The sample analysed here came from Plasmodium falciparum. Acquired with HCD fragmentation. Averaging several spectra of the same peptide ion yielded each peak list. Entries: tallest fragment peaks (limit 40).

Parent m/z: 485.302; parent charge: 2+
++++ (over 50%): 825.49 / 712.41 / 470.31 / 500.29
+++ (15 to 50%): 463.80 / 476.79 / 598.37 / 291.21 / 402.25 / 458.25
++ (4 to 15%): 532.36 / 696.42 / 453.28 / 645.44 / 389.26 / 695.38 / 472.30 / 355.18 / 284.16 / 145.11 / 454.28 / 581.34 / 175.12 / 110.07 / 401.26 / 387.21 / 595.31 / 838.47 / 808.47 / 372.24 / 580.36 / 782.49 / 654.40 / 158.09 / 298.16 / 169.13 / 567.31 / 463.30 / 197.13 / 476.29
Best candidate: [+144.1021]-LNQPVVR
Estimated confidence: high
Modified residues: an iTRAQ 4-plex tag on the N-terminus
Monoisotopic mass: 968.5889 Da
Share of listed intensity explained: 50%
Bond coverage: 5 of 6
Ion assignments: 712.41 y_6, 470.31 y_4, 500.29 b_3, 476.79 precursor-NH3++, 598.37 y_5, 696.42 b_5, 453.28 y_4-NH3, 695.38 y_6-NH3, 472.30 a_3, 145.11 whole tag, 581.34 y_5-NH3, 175.12 y_1, 372.24 b_2, 158.09 y_1-NH3, 169.13 internal PV-CO, 197.13 internal PV, 476.29 precursor-H2O++